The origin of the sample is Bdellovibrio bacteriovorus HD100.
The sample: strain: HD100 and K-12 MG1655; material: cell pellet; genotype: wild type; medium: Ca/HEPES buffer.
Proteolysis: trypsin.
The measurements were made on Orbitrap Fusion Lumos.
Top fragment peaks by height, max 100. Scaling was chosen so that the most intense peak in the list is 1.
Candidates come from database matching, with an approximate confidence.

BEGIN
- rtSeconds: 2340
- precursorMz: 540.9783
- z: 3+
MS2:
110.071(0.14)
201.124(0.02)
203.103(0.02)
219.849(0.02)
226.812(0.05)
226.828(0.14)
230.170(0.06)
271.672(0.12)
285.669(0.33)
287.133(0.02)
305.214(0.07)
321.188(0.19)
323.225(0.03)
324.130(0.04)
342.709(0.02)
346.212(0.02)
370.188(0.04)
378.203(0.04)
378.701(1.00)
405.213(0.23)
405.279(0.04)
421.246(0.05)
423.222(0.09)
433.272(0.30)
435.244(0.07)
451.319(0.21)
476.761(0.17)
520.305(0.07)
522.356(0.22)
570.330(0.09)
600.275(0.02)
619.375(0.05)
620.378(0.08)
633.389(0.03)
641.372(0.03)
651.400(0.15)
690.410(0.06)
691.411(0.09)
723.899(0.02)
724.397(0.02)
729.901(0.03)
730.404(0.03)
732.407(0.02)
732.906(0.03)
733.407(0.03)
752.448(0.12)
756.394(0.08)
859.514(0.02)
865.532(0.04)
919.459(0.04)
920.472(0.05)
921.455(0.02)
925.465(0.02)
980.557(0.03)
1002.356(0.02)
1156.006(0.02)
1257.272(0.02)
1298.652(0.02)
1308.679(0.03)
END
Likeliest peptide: (tmtpro)-QHADLTEAK(tmtpro) (prob. 99%)
Calculated monoisotopic mass: 1619.9128 Da | Error: +0.2 ppm | Explained intensity: 66% | Bond coverage: 8 of 8 | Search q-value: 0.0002 | Source protein: Chromosome partition protein Smc (smc, Q6MNS9) | Precursor neutral mass: 1619.913 Da | Order taken from the database: none
Annotation: b4²⁺ 378.701; b2²⁺ 285.669; b1 433.272; y2 522.356; y1 451.319; b3²⁺ 321.188; b6-H2O²⁺ 476.761; y3 651.400; immonium H 110.071; y4 752.448; b2 570.330; b4 756.394; b5²⁺ 435.244; cleaved tag 305.214; y5 865.532; b4-NH3²⁺ 370.188; internal HAD 324.130; a1 405.279; y6 980.557; y3-H2O 633.389; b3 641.372